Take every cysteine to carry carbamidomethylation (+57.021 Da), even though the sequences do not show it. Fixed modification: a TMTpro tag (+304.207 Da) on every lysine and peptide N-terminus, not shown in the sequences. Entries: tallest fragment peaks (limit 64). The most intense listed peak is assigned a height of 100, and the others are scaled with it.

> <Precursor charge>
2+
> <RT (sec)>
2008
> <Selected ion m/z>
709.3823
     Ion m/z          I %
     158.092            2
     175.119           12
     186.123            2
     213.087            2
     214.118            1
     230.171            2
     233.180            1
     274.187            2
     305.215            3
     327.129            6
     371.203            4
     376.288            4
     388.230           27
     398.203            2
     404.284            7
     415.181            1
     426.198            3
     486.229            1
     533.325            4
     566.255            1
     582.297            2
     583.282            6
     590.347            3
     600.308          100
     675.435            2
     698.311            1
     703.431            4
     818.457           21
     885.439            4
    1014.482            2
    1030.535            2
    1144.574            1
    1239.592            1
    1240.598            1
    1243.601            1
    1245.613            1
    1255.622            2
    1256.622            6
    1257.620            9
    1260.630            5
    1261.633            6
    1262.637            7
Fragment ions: 175.12: y1+, 274.19: y2+, 388.23: y3+, 600.31: y5+, 885.44: y8+, 1014.48: y9+, 404.28: b1+, 533.33: b2+, 590.35: b3+, 703.43: b4+, 818.46: b5+, 1030.54: b7+, 1144.57: b8+, 158.09: y1-NH3+, 371.20: y3-NH3+, 486.23: y4-NH3+, 582.30: y5-H2O+, 583.28: y5-NH3+, 698.31: y6-NH3+, 376.29: a1+, 675.44: a4+, 186.12: internal NV-CO, 213.09: internal DP, 214.12: internal NV, 327.13: internal PDN, 415.18: internal EGLD, 426.20: internal PDNV, 305.22: whole tag
Top candidate: VEGLDPDNVR
Assignment confidence: 99%
PTMs: only the fixed ones
Molecular formula: C54[13C]7H101N15[15N]2O21
Mass error: -2.3 ppm
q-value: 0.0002
Species: Homo sapiens
Observed mass: 1416.750 Da

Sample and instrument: Sample origin: Homo sapiens. Sample conditions: material: cells. Cleaved with trypsin. MS2 fragmentation method: HCD.